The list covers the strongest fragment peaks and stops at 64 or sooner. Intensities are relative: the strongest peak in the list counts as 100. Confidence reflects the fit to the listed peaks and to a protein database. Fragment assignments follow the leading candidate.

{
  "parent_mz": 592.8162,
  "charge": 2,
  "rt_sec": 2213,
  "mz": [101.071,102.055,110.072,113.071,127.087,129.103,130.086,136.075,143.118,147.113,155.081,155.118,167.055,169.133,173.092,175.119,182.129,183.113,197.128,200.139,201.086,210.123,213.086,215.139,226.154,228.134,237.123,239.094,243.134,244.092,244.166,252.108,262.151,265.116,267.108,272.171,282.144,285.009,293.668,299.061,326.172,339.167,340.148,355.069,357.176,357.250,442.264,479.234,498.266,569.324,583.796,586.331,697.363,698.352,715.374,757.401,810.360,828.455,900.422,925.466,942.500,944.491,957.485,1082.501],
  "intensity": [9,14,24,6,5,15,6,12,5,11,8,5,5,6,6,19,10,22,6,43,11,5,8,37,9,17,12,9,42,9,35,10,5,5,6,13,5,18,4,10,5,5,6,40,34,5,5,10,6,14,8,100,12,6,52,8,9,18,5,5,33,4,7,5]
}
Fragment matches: y1 +K (147.113), y2 +P (244.166), y6 (715.374), y7 +I (828.455), b2 +QV (228.134), b3 +Q(+0.98) (357.176), y1-18 (129.103), y1-17 (130.086), y2-18 (226.154), y6-18 (697.363), y6-17 (698.352), b2-18 (210.123), b3-18 (339.167), b3-17 (340.148), a1 (101.071), a2 (200.139)
Assignment: QVQ(+0.98)IQTNQPK (90%); alternatively LENIEPVQSR (5%)
Another sequence also explains some of the peaks.
Modifications: deamidation on Q3
Elemental formula: C50H85N15O18
Calculated mass: 1183.6197 Da
Precursor error: -1.6 ppm
Matched intensity: 31%
Backbone bonds with an ion: 5 of 9
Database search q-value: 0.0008
Protein match: DUF7081 domain-containing protein (AN1_LOCUS18139, A0A654FPJ8)
Organism: Arabidopsis thaliana
Neutral mass: 1183.618 Da

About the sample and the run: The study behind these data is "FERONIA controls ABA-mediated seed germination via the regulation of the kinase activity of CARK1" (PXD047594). Material from Arabidopsis thaliana was analysed. Experimental condition: material: immunoprecipitated protein; extract: immunoprecipitation, tryptic digest. The protein sample was treated with trypsin for digestion. Fragmentation: HCD; instrument: Q Exactive HF.